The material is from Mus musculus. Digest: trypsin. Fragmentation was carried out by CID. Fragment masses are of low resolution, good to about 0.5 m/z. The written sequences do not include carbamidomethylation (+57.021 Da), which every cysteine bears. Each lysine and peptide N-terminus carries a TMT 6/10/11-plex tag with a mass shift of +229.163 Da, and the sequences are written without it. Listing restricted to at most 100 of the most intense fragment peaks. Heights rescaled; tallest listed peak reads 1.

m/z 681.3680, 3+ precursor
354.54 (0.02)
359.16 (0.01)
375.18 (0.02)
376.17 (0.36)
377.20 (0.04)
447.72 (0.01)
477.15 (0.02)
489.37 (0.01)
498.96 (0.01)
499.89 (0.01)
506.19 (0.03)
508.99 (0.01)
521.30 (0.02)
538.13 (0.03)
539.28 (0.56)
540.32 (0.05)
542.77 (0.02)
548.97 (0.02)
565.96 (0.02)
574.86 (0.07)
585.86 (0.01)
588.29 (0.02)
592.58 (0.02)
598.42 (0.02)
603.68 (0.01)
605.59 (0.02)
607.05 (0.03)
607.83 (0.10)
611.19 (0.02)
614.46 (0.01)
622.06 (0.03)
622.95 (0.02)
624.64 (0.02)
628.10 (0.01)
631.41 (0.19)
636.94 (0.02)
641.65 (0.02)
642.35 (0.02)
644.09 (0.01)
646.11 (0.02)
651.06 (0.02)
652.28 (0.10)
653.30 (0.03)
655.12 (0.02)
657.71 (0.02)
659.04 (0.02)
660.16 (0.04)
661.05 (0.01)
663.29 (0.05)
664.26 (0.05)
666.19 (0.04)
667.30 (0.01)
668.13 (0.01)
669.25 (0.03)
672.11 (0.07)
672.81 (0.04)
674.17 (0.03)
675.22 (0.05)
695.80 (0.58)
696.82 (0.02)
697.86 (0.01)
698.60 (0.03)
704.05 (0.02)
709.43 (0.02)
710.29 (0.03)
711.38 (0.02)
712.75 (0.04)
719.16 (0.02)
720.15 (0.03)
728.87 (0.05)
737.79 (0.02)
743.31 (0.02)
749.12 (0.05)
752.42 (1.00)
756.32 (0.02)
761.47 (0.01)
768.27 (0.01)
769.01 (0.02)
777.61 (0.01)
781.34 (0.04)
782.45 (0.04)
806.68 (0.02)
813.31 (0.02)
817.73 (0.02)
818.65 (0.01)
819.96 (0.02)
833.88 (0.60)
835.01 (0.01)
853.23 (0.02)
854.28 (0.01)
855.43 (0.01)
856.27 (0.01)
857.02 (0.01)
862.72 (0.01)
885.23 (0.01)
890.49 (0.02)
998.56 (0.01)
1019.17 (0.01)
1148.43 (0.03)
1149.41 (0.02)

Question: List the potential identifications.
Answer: FEPTWEELELYK
Reliability: 99%

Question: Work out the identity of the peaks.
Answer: 376.17 -> y1; 506.19 -> b2; 539.28 -> y2; 540.32 -> y2 isotope; 631.41 -> b8 2+; 652.28 -> y3; 653.30 -> y3 isotope; 695.80 -> b9 2+; 752.42 -> b10 2+; 781.34 -> y4; 833.88 -> b11 2+ or y11 2+; 890.49 -> b5; 1148.43 -> b7; 1149.41 -> b7 isotope

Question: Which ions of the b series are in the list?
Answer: b2, b5, b7, b8, b9 and b10.

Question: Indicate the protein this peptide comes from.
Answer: GDP-fucose protein O-fucosyltransferase 2 (Pofut2, Q8VHI3), residues 352 to 363.